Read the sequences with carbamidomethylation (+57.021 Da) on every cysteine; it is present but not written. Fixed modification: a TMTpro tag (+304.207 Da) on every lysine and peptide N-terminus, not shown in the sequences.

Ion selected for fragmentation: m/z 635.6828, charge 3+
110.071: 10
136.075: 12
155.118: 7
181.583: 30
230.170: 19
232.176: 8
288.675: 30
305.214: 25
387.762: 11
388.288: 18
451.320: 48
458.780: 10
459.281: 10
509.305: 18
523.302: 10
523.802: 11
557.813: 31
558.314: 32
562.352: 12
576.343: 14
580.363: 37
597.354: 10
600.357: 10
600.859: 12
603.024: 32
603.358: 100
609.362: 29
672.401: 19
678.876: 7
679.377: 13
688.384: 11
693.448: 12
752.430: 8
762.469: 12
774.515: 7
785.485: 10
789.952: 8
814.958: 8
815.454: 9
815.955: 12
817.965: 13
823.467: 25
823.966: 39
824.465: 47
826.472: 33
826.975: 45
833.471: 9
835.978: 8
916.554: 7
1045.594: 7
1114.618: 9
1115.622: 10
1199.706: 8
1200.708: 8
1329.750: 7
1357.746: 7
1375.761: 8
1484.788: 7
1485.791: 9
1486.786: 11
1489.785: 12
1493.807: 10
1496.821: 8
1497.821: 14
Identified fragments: y1+ +K at 451.320, y2+ +E at 580.363, y3+ +I at 693.448, b2+ +RD at 576.343, b2++ at 288.675, b5+ +IIN at 916.554, b5++ at 458.780, b6+ +E at 1045.594, b6++ at 523.302, y2-H2O+ at 562.352, y4-H3PO4+ at 762.469, b3-NH3+ at 672.401, b4-NH3+ at 785.485, b7-H3PO4+ at 1114.618, b7-H3PO4++ at 557.813, b9-H3PO4++ at 678.876, precursor-H3PO4+++ at 603.024, tag ion at 305.214, b5++ isotope at 459.281, b6++ isotope at 523.802, b7-H3PO4++ isotope at 558.314, b7-H3PO4+ isotope at 1115.622
Possible identities:
- RDIINES[Phospho]IEK (99%)
Calculated monoisotopic mass: 1904.0265 Da
Explained intensity: 36%
Taxon: Plasmodium falciparum
Measured neutral mass: 1904.027 Da

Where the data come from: The sample was prepared from Plasmodium falciparum 3D7. Peptides were produced with trypsin as the protease. The peptide ions were fragmented by HCD; the mass spectrometer was Orbitrap Eclipse.